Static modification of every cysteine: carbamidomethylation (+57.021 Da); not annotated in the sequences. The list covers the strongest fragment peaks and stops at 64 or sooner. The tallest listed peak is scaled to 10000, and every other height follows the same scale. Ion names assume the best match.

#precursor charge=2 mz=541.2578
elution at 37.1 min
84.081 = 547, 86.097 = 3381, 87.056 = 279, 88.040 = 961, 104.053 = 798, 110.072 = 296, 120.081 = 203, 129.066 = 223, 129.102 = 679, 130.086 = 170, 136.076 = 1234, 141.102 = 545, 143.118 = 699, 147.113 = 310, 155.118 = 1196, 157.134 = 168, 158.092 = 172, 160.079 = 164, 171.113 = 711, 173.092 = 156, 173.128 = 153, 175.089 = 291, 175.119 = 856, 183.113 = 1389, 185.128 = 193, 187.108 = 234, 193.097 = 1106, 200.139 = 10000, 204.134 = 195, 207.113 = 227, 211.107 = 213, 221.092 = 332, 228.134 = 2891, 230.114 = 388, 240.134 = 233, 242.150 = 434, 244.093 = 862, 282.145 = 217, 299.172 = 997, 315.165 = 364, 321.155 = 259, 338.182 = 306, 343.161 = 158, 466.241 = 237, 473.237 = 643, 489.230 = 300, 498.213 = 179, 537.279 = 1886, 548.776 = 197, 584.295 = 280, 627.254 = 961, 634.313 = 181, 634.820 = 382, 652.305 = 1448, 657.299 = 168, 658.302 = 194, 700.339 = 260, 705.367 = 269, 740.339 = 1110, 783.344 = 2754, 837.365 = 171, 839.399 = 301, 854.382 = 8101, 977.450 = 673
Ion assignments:
- 86.097: immonium L/I
- 87.056: a1
- 88.040: immonium D
- 104.053: immonium M
- 136.076: immonium Y
- 157.134: internal-IA-CO
- 158.092: y1-NH3
- 175.119: y1
- 185.128: internal-IA
- 200.139: a2
- 211.107: b2-NH3
- 228.134: b2
- 282.145: b3-NH3
- 299.172: b3
- 321.155: y2-NH3
- 338.182: y2
- 466.241: y3
- 537.279: y4
- 652.305: y5
- 783.344: y6
- 854.382: y7
Top candidate: NIAMDAQYR
Certainty: confident, 99%
Formula: C45H72N14O15S | Mass error: -1.1 ppm | Cleavages seen: 7 of 8 | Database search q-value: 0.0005 | Source protein: NADH-quinone oxidoreductase subunit I (nuoI, A0A3G8M242) | Protein positions: 154-162 | Neutral mass: 1080.501 Da | Order taken from the database: N1-I2
Likely interfering peptide: AGDVIECYR (2+), giving b2 129.066, b3 244.093, b4 343.161, y3 498.213, y4 627.254, y5 740.339

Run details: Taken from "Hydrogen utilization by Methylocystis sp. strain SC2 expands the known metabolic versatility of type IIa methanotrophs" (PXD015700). Taxon: Methylocystis hydrogenophila. Cell pellets lysed by sonication in 2% sodium deoxycholate with TCEP at 95 °C, alkylated with iodoacetamide, digested with LysC and trypsin, SDC removed with TFA, C18 desalted; label-free LC-MS/MS on Q Exactive. Conditions of this sample: strain: SC2; material: cells. Protease for the digest: trypsin. Mass spectrometer used: Q Exactive.